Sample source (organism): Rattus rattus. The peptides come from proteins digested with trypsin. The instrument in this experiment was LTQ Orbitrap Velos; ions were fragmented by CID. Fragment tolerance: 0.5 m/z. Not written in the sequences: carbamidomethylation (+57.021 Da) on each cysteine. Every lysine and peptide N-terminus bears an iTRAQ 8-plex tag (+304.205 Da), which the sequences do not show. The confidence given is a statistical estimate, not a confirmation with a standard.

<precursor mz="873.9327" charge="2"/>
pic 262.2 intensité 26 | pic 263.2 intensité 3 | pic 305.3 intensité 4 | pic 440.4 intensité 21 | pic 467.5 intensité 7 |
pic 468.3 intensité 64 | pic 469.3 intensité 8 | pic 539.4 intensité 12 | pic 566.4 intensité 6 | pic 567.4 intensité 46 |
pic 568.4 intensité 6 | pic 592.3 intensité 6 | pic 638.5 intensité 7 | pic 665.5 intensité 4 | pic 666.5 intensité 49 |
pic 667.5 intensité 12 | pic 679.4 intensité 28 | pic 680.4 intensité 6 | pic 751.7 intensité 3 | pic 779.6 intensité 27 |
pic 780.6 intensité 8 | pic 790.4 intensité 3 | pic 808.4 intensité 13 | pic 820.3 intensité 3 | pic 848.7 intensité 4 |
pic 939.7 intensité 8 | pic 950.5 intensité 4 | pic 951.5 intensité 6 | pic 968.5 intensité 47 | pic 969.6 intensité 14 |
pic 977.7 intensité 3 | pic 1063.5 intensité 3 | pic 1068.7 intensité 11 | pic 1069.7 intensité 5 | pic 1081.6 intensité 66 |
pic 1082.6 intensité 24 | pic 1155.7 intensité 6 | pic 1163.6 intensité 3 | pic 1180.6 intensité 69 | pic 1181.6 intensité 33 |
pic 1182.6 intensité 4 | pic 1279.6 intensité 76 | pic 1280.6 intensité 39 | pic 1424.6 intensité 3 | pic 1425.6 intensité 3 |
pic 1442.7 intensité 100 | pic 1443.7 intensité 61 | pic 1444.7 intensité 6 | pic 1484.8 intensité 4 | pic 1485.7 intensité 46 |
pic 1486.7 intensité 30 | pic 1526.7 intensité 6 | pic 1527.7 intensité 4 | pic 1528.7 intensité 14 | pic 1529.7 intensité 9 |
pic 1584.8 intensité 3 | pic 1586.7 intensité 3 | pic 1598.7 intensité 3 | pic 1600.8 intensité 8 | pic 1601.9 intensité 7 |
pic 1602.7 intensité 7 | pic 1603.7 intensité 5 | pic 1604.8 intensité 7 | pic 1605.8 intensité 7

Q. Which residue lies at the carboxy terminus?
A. Arginine [R].

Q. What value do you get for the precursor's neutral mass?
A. Result 1745.851 Da; calc: (m/z − 1.00728) × 2.

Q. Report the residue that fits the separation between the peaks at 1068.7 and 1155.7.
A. The difference is 87.0, which corresponds to serine (S), residue mass 87.0.

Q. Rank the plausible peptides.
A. YVVLCESSQDSR (prob. 99%)

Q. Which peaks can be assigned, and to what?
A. 262.2 (y(2)+); 440.4 (a(1)+); 468.3 (b(1)+); 469.3 (b(1)+ M+1); 539.4 (a(2)+); 567.4 (b(2)+); 568.4 (b(2)+ M+1); 592.3 (y(5)+); 638.5 (a(3)+); 666.5 (b(3)+); 667.5 (b(3)+ M+1); 679.4 (y(6)+); 680.4 (y(6)+ M+1); 751.7 (a(4)+); 779.6 (b(4)+); 780.6 (b(4)+ M+1); 790.4 (y(7)-H2O+); 808.4 (y(7)+); 939.7 (b(5)+); 950.5 (y(8)-H2O+); 951.5 (y(8)-NH3+); 968.5 (y(8)+); 969.6 (y(8)+ M+1); 1063.5 (y(9)-H2O+); 1068.7 (b(6)+); 1069.7 (b(6)+ M+1); 1081.6 (y(9)+); 1082.6 (y(9)+ M+1); 1155.7 (b(7)+); 1163.6 (y(10)-NH3+); 1180.6 (y(10)+); 1181.6 (y(10)+ M+1); 1279.6 (y(11)+); 1280.6 (y(11)+ M+1); 1485.7 (b(10)+); 1486.7 (b(10)+ M+1)

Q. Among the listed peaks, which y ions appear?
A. y2, y5, y6, y7, y8, y9, y10 and y11.

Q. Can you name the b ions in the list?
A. b1, b2, b3, b4, b5, b6, b7 and b10.

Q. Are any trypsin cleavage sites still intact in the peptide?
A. There are none.

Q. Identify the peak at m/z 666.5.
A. m/z 666.5, ion b(3)+, the first 3 residues (YVV), charge 1+.